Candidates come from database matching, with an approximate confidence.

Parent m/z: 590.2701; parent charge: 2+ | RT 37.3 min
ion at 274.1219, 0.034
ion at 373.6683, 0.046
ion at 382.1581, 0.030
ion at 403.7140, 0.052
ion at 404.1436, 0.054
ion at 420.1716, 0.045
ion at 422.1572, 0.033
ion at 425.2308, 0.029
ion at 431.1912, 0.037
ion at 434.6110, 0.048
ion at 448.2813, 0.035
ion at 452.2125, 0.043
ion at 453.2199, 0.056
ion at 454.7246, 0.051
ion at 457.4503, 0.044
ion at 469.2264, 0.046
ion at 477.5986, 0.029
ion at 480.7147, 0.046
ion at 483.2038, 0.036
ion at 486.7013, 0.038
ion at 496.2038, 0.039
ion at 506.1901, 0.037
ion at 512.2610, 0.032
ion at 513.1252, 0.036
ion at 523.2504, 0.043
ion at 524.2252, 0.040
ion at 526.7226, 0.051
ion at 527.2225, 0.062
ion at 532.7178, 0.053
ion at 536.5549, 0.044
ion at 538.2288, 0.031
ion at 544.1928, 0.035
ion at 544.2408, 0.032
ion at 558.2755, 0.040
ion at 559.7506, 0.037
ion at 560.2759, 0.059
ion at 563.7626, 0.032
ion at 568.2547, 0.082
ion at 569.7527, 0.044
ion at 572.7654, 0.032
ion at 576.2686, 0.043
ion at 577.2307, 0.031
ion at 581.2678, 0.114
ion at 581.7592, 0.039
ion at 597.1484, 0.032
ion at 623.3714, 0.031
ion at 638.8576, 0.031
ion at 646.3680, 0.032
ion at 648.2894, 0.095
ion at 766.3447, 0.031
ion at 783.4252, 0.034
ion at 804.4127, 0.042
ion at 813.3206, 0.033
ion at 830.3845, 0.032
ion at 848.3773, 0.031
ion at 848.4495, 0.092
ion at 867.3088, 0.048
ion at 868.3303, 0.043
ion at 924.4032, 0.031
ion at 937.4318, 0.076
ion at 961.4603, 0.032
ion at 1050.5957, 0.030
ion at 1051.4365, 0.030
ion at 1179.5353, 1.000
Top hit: AM[Oxidation]LDDGLWDK
How sure: 0.60
What each peak is:
mz,ion
848.3773,y7
961.4603,y8
431.1912,y3-NH3
558.2755,p-CH4SO²⁺
581.2678,p-H2O²⁺
581.7592,p-NH3²⁺
1179.5353,p

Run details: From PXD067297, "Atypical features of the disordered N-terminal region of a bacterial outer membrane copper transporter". Material from Caulobacter vibrioides NA1000 was analysed. Sample conditions: strain: NA1000; medium: PYE. For digestion, trypsin was used. MS instrument: timsTOF Pro.